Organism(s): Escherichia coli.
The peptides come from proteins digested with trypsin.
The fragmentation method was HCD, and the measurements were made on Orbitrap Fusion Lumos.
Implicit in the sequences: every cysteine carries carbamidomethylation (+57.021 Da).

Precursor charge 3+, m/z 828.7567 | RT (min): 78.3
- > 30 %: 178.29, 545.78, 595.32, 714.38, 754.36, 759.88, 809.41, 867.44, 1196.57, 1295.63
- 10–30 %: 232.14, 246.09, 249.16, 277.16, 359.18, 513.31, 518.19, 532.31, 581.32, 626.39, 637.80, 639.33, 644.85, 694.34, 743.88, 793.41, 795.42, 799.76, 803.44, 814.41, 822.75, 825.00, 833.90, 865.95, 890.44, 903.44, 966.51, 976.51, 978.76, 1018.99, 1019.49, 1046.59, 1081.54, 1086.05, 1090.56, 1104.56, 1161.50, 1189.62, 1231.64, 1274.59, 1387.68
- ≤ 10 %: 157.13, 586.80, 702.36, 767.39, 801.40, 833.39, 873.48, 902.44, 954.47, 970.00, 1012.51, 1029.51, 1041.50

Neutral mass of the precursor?
2483.248 Da [(m/z − 1.00728) × 3].

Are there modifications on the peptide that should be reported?
Yes, it carries oxidation on M19.

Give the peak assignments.
232.14  y2
249.16  a2
277.16  b2
545.78  b10^2
586.80  b11-17^2
595.32  b11^2
639.33  y5
644.85  b12^2
702.36  b13^2
754.36  y6
759.88  b14^2
803.44  y7-64
809.41  b15^2
822.75  parent-18^3
865.95  b16^2
867.44  y7
966.51  y8
976.51  b9
1081.54  y9
1090.56  b10
1104.56  y20^2
1189.62  b11
1196.57  y10
1231.64  y11-64
1295.63  y11

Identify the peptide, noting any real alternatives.
LYGDKLTNANVVDDVIDFM[+15.9949]LGR, near certain, 99%

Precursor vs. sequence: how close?
The theoretical value, m/z 828.7528, yields a relative error of +4.7 ppm.

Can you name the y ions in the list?
y2, y5, y6, y7, y8, y9, y10, y11 and y20.